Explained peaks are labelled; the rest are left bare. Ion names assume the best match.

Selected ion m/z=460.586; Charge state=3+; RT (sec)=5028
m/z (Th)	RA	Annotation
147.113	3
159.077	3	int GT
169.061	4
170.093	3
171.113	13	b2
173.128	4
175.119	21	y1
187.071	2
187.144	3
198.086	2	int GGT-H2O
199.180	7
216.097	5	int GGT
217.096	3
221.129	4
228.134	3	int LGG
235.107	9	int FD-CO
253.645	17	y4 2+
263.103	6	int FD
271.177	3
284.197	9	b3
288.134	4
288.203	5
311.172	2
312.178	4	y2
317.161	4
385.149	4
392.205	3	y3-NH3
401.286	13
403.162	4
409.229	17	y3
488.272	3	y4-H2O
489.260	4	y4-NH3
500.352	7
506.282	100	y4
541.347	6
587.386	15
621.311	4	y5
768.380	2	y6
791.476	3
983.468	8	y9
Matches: {"LGILGGTFDPPHR": "99%"}
PTMs: none; Share of listed intensity explained: 70%; Organism: Cupriavidus metallidurans
Further peaks fit a co-eluting peptide: EGFSVLLR (2+, m/z 460.76): 187.071 b2 | 288.203 y2 | 401.286 y3 | 500.352 y4 | 587.386 y5 | 791.476 y7

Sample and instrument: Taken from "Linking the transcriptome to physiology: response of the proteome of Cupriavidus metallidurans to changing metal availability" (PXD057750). Origin (species): Cupriavidus metallidurans CH34. The sample: medium: Tris-buffered mineral salt medium with sodium gluconate. The enzyme used for digestion was trypsin. Acquired on Orbitrap Exploris 480 with HCD.